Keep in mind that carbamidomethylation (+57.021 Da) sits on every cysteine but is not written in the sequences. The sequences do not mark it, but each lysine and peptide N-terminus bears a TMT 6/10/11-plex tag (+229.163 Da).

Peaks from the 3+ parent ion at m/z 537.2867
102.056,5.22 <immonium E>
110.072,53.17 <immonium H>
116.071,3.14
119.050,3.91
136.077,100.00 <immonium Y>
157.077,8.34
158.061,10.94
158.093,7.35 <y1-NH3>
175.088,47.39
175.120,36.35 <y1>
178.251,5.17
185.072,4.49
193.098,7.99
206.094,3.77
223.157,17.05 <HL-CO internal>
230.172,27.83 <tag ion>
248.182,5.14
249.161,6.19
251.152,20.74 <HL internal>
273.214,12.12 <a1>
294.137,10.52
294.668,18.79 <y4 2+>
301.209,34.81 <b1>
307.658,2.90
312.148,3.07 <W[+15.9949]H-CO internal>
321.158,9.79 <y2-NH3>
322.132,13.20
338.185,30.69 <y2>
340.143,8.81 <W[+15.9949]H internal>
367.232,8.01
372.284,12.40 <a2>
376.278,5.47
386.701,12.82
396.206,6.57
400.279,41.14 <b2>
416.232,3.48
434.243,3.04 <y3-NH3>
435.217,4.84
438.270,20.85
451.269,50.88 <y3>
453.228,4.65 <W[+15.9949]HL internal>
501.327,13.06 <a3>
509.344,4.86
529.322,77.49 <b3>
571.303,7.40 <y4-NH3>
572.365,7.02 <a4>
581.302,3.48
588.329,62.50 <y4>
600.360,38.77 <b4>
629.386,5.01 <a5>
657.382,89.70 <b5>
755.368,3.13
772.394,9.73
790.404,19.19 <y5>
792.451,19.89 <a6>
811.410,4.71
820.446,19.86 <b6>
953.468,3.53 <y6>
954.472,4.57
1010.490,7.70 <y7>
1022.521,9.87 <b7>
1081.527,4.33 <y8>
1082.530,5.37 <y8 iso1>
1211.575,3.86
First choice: AVEAGYW[+15.9949]HLYR
Certainty: 90%
Modifications: oxidation on W7
Theoretical neutral mass: 1608.8252 Da
Error: +8.1 ppm
Share of listed intensity explained: 79%
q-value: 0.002
Species: Desulfitobacterium hafniense
Order not fixed by the main ion series: none

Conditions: Organism: Desulfitobacterium hafniense DCB-2. Recorded for this sample: strain: DCB-2; material: cells; extract: OFF-Gel peptide fraction; fraction: 09. The peptides come from proteins digested with trypsin. Note that the data were acquired on Orbitrap Fusion Lumos with HCD fragmentation.